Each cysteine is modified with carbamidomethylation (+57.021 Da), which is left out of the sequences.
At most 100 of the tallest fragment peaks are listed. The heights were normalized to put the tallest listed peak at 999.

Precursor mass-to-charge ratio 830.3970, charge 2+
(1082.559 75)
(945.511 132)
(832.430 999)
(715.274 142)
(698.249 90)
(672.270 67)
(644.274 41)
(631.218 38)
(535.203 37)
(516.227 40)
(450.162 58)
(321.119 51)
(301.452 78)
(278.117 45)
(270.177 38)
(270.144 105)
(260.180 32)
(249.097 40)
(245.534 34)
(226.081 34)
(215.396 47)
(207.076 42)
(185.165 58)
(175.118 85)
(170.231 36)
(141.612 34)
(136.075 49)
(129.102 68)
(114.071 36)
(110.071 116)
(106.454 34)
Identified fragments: y1 +R = 175.12, y8 = 832.43, y9 +I = 945.51, y10 +H = 1082.56, b1 +(carb)-Y = 207.08, b2 +N = 321.12, b3 +E = 450.16, b5 +QH = 715.27, b5-NH3 = 698.25, imm H = 110.07, imm Y = 136.08
Sequences that fit: {"(carb)-YNEQHIPGSPFTAR": "85%", "something else": "15%"}
PTMs: carbamylation on the N-terminus | Theoretical neutral mass: 1658.7801 Da | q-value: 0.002 | Source protein: Filamin A, alpha (FLNA, A0A0B8RSX6) | Protein positions: 1930-1943 | Observed mass: 1658.779 Da

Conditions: organism=Sus scrofa domesticus. Cleaved with trypsin. Fragmentation was carried out by HCD, with Q Exactive HF as the instrument.